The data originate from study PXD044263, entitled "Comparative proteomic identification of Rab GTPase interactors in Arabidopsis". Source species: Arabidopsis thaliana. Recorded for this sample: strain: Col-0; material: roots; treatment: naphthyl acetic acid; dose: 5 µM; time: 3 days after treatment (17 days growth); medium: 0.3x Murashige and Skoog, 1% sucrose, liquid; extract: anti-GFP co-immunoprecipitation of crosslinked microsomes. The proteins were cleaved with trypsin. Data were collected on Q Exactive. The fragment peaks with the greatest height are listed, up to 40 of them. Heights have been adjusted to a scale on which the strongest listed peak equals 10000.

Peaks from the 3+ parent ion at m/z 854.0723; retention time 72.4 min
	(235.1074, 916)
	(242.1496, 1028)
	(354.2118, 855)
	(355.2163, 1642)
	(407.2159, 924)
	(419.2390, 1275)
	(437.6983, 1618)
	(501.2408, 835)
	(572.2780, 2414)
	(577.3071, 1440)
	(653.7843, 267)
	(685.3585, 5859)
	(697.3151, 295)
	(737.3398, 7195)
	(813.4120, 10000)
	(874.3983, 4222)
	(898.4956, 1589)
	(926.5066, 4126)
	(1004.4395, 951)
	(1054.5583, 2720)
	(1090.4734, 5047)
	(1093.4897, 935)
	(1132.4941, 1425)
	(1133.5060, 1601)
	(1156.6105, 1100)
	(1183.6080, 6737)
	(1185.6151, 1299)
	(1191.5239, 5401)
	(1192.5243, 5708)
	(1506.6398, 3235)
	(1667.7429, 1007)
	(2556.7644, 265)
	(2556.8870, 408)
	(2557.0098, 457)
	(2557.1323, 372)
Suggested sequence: SRQEALQLQEWTSEHC[+57.0215]SAPFR - near certain, 99%
Monoisotopic mass: 2559.1925 Da; Error: +1.0 ppm; Intensity explained: 82%; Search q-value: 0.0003; Order not shown by the fragments: S1-E4, S13-E14, S17-A18, P19-R21
Ion assignments: 813.4120 is b7; 737.3398 is y6; 1183.6080 is b10; 685.3585 is b6; 1192.5243 is y10 isotope; 1191.5239 is y10; 1090.4734 is y9; 874.3983 is y7; 926.5066 is b8; 1506.6398 is y12; 1054.5583 is b9; 572.2780 is b5; 437.6983 is y7^2+; 577.3071 is y5; 419.2390 is y3; 242.1496 is internal LQ; 407.2159 is b7^2+; 501.2408 is b4